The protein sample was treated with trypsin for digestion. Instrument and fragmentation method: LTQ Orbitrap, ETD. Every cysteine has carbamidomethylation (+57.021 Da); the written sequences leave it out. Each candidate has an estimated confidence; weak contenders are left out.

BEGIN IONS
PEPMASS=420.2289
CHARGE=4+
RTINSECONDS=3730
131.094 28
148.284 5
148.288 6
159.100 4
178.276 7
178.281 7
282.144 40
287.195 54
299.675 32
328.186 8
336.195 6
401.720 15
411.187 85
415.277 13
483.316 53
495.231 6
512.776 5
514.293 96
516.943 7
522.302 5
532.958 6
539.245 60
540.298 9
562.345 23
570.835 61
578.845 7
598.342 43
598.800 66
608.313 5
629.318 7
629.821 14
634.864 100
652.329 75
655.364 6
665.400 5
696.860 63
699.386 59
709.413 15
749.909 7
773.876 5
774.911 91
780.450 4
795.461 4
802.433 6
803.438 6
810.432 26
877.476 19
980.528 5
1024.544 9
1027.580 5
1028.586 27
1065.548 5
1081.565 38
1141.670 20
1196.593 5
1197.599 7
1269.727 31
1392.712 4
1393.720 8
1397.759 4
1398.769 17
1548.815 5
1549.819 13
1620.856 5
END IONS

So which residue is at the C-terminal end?
Lysine [K].

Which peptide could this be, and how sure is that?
{"YTEQLKPFGDVPRK": "99%"}

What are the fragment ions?
z1 131.094; z2 287.195; z4 483.316; z5 598.342; z5^2+ 299.675; z6 655.364; z6^2+ 328.186; z7 802.433; z7^2+ 401.720; z9 1027.580; z9^2+ 514.293; z10^2+ 570.835; z11^2+ 634.864; z12 1397.759; z12^2+ 699.386; z13^2+ 749.909; c2 282.144; c3 411.187; c4 539.245; c5 652.329; c7 877.476; c8 1024.544; c8^2+ 512.776; c9 1081.565; c10 1196.593; c10^2+ 598.800; c12 1392.712; c12^2+ 696.860; c13 1548.815; c13^2+ 774.911; c13^3+ 516.943; z7+1 803.438; z9+1 1028.586; z10+1 1141.670; z11+1 1269.727; z12+1 1398.769